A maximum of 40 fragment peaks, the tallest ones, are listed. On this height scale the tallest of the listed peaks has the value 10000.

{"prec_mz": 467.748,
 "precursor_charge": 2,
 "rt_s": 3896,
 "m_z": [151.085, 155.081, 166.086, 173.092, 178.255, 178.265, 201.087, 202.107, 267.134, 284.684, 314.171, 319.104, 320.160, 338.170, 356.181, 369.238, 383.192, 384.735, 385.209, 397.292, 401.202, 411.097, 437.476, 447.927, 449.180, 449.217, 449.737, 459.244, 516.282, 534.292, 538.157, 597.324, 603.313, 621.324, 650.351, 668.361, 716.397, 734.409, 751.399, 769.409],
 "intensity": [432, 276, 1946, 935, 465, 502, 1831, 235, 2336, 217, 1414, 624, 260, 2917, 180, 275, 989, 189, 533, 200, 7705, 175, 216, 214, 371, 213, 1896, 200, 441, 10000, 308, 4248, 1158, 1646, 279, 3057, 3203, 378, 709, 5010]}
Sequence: AELSPVATF 99%
PTMs: none; Formula: C43H67N9O14; Monoisotopic mass: 933.4807 Da; Cleavages seen: 6 of 8; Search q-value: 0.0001; From protein: 11-beta-hydroxysteroid dehydrogenase type 2 (HSD11B2, P80365); Organism: Homo sapiens
Fragment annotation:
y5	534.292
b4	401.202
b8	769.409
b6	597.324
y7-H2O	716.397
b7	668.361
y3	338.170
y2	267.134
y1	166.086
b2	201.087
y6	621.324
b3	314.171
y6-H2O	603.313
b4-H2O	383.192
a2	173.092
b8-H2O	751.399
y5-H2O	516.282
y7	734.409
b7-H2O	650.351
y3-H2O	320.160

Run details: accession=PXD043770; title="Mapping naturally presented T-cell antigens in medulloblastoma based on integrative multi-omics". The origin of the sample is Homo sapiens. Sample conditions: material: brain tumor tissue; clinical group: medulloblastoma; extract: HLA class I immunoprecipitation (W6/32). No protease was added before measurement. For these measurements the instrument was Orbitrap Fusion Lumos and fragmentation was done by CID.